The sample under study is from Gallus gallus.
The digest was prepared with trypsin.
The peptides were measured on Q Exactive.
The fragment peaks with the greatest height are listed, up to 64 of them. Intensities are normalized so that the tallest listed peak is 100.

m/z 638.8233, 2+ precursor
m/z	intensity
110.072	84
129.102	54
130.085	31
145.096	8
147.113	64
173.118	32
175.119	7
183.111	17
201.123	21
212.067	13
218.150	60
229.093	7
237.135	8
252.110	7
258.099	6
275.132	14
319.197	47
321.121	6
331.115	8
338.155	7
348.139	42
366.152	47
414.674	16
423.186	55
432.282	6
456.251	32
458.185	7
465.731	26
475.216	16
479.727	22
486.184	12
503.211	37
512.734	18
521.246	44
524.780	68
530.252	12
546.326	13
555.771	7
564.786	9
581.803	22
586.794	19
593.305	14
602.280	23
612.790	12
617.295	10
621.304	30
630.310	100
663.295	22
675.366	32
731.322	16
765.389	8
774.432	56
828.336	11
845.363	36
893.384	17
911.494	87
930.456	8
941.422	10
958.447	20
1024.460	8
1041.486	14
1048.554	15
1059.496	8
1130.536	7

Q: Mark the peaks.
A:
147.11,y1 +K
218.15,y2 +A
319.20,y3 +T
432.28,y4 +I
546.33,y5 +N
675.37,y6 +E
774.43,y7 +V
911.49,y8 +H
456.25,y8++
1048.55,y9 +H
524.78,y9++
581.80,y10++ +N
229.09,b2 +NN
366.15,b3 +H
503.21,b4 +H
602.28,b5 +V
731.32,b6 +E
845.36,b7 +N
423.19,b7++
958.45,b8 +I
479.73,b8++
1059.50,b9 +T
530.25,b9++
1130.54,b10 +A
129.10,y1-H2O
130.09,y1-NH3
201.12,y2-NH3
212.07,b2-NH3
348.14,b3-H2O
486.18,b4-NH3
828.34,b7-NH3
414.67,b7-NH3++
941.42,b8-NH3
1041.49,b9-H2O
521.25,b9-H2O++
338.16,a3
475.22,a4
930.46,a8
630.31,p-NH3++
237.14,int. HV
252.11,int. NH
110.07,H immonium

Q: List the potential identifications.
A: NNHHVENITAK (secure, 99%)

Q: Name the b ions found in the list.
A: b2, b3, b4, b5, b6, b7, b8, b9 and b10.

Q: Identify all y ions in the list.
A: y1, y2, y3, y4, y5, y6, y7, y8, y9 and y10.

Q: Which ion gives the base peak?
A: Ion: p-NH3++. m/z: 630.310. Corresponds to the whole peptide after loss of ammonia.

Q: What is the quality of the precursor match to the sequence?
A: The theoretical m/z is 638.8233, which gives an error of 0.0 ppm.